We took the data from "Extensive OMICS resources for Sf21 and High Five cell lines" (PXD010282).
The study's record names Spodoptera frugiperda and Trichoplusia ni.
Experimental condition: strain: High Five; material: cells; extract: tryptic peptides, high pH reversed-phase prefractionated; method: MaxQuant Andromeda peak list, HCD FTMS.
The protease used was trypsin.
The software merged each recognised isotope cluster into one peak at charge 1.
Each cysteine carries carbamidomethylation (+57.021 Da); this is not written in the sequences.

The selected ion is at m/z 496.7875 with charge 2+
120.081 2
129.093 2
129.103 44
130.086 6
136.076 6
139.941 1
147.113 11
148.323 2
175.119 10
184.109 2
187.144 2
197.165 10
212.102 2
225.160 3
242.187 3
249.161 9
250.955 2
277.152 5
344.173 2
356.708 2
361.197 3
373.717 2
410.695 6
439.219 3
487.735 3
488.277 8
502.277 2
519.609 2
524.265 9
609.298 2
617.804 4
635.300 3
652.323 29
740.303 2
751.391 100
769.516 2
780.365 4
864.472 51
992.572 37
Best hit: KIVQYWR
P(correct): 99%
Modifications: none | Molecular formula: C48H73N13O10 | Precursor mass error: +0.1 ppm | Explained intensity: 66% | Residues whose order the peaks leave open: none
Fragment matches: 751.391 y5+; 864.472 y6+; 992.572 precursor+; 652.323 y4+; 175.119 y1+; 524.265 y3+; 488.277 precursor-NH3++; 136.076 immonium Y; 225.160 b2-NH3+; 242.187 b2+; 635.300 y4-NH3+; 361.197 y2+; 344.173 y2-NH3+